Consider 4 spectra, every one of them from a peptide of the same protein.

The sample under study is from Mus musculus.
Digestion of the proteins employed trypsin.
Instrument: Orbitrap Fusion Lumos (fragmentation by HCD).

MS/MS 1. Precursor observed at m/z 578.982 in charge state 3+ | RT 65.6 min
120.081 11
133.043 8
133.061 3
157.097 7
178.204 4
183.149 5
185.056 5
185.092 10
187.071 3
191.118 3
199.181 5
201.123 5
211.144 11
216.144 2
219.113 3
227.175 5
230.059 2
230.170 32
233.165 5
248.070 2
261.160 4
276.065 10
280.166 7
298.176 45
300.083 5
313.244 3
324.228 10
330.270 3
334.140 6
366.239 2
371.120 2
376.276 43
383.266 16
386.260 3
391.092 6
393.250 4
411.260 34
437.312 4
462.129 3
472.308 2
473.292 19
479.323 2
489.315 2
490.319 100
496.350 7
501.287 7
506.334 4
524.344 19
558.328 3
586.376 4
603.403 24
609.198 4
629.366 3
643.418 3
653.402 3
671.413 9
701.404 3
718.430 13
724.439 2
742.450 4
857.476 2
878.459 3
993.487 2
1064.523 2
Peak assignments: y1 (376.28), y2 (490.32), y3 (603.40), y4 (718.43), y5 (878.46), y6 (993.49), y7 (1064.52), b2 (185.09), b3 (298.18), b4 (411.26), b5 (524.34), b6 (671.41), b7 (742.45), b8 (857.48), y2-H2O (472.31), y2-NH3 (473.29), y3-NH3 (586.38), y4-NH3 (701.40), b3-H2O (280.17), b4-H2O (393.25), b5-H2O (506.33), b6-H2O (653.40), b7-H2O (724.44), a2 (157.10), a4 (383.27), a5 (496.35), a6 (643.42), int(PL-CO) (183.15), int(AD) (187.07), int(FA-CO) (191.12), int(LI-CO) (199.18), int(PL) (211.14), int(FA) (219.11), int(LI) (227.18), int(IF-CO) (233.17), int(DC[Carbamidomethyl]-CO) (248.07), int(IF) (261.16), int(DC[Carbamidomethyl]) (276.07), int(PLI) (324.23), int(FAD) (334.14), int(DC[Carbamidomethyl]D) (391.09), int(PLII) (437.31), int(ADC[Carbamidomethyl]D) (462.13), imm(F) (120.08), imm(C(cam)) (133.04), intact tag (230.17)
Best match: SPLIIFADC[Carbamidomethyl]DLNK[TMT6plex], probability 0.99

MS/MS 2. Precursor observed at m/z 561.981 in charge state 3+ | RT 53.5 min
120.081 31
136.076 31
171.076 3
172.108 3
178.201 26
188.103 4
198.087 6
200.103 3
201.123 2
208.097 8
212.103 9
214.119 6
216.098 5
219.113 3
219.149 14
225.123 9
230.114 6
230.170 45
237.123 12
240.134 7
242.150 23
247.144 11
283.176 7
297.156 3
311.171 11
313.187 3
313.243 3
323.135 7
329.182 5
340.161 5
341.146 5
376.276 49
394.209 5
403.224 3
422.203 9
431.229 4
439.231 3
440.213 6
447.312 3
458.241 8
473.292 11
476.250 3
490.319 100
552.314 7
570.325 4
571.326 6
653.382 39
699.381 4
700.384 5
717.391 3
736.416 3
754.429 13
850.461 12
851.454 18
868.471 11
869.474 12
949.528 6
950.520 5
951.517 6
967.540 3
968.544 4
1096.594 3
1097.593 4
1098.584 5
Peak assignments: y1 (376.28), y2 (490.32), y3 (653.38), y4 (754.43), y5 (868.47), y6 (967.54), b2 (242.15), b3 (313.19), b6 (570.33), b7 (717.39), y2-NH3 (473.29), y4-H2O (736.42), y5-H2O (850.46), y6-H2O (949.53), y6-NH3 (950.52), y7-H2O (1096.59), b2-NH3 (225.12), b6-H2O (552.31), b7-H2O (699.38), int(QA-CO) (172.11), int(NT-CO) (188.10), int(NT-H2O) (198.09), int(QA) (200.10), int(TV) (201.12), int(AGT-H2O) (212.10), int(VN) (214.12), int(NT) (216.10), int(VF-CO) (219.15), int(AGT) (230.11), int(VF) (247.14), int(AGTV) (329.18), imm(F) (120.08), imm(Y) (136.08), intact tag (230.17), y5 isotope (869.47), y6-NH3 isotope (951.52)
Best match: LQAGTVFVNTYNK[TMT6plex], probability 0.99

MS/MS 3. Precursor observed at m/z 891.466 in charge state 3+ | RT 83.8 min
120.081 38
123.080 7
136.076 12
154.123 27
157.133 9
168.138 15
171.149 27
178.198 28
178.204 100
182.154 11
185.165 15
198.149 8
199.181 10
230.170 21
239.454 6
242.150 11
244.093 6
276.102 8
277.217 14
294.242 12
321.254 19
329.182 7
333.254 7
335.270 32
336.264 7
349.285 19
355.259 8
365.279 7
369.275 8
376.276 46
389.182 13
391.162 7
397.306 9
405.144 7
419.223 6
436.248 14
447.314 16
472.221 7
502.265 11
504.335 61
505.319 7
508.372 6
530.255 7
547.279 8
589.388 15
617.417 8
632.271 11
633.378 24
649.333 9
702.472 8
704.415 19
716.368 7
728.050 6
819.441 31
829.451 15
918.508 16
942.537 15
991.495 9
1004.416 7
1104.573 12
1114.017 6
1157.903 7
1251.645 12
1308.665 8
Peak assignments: y1 (376.28), y2 (447.31), y3 (504.34), y4 (633.38), y5 (704.42), y6 (819.44), y7 (918.51), y11 (1308.67), b8 (991.50), b9 (1104.57), b10 (1251.65), int(GGE) (244.09), int(PYQ) (389.18), int(GGEF) (391.16), int(PYQL) (502.27), int(PYQLF) (649.33), imm(F) (120.08), imm(Y) (136.08), intact tag (230.17)
Best match: LTLQM[Oxidation]PYQLFIGGEFVDAEGAK[TMT6plex], probability 0.98

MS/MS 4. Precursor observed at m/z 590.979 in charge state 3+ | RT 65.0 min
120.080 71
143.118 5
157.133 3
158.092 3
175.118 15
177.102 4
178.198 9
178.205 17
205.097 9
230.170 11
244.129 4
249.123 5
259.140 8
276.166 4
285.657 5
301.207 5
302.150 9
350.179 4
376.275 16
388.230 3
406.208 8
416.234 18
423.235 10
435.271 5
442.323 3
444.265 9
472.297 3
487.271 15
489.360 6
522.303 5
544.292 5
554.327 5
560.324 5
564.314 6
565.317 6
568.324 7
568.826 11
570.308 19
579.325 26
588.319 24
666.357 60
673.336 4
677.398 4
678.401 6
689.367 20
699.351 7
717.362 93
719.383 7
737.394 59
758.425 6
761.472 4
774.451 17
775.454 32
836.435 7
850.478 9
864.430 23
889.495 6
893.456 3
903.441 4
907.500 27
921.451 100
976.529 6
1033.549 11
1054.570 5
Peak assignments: y1 (175.12), y2 (276.17), y3 (423.24), y4 (522.30), y5 (579.33), y6 (666.36), y7 (737.39), y8 (850.48), y9 (907.50), y10 (1054.57), b1 (301.21), b2 (416.23), b3 (487.27), b4 (588.32), b5 (717.36), b6 (864.43), b7 (921.45), y1-NH3 (158.09), y2-NH3 (259.14), y3-NH3 (406.21), y7-H2O (719.38), y9-H2O (889.50), b4-H2O (570.31), b5-H2O (699.35), b7-H2O (903.44), a4 (560.32), a5 (689.37), a6 (836.44), a7 (893.46), int(FG-CO) (177.10), int(FG) (205.10), int(SGV) (244.13), int(FT) (249.12), imm(F) (120.08), intact tag (230.17)
Best match: [TMT6plex]-AN[Deamidated]ATEFGLASGVFTR, probability 0.99

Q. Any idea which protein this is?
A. Cytosolic 10-formyltetrahydrofolate dehydrogenase (Aldh1l1, Q8R0Y6).

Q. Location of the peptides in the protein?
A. LTLQMPYQLFIGGEFVDAEGAK (416-437), SPLIIFADCDLNK (678-690), ANATEFGLASGVFTR (827-841), LQAGTVFVNTYNK (853-865).

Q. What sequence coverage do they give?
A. 63 of 902 residues covered (7%).